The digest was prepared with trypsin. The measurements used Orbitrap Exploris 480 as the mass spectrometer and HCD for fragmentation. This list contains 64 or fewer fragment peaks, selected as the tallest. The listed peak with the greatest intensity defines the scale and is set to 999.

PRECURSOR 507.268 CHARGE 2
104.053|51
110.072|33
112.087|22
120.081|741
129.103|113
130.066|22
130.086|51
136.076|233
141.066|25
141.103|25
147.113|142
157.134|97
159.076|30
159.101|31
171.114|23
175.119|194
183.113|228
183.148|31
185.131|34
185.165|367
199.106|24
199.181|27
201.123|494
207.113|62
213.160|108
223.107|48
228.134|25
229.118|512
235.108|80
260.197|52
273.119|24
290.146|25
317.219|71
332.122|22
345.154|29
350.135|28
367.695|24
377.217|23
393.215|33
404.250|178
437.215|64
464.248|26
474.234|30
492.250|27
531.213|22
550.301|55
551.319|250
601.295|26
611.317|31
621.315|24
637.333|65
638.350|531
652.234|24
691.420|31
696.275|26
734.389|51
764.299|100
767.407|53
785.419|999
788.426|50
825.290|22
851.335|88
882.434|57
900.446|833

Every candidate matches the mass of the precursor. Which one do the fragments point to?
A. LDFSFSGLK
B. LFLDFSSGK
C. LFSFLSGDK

Result: A, LDFSFSGLK.

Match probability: 0.99
Fragment assignments: imm. F at 120.081 | y1-H2O at 129.103 | y1-NH3 at 130.086 | y1 at 147.113 | int GL at 171.114 | a2 at 201.123 | int FS-CO at 207.113 | b2 at 229.118 | int FS at 235.108 | y2 at 260.197 | y3 at 317.219 | int DFS-H2O at 332.122 | int DFS at 350.135 | y7(2+) at 393.215 | y4 at 404.250 | y5 at 551.319 | y6 at 638.350 | y7-H2O at 767.407 | y7 at 785.419 | y8-H2O at 882.434 | y8 at 900.446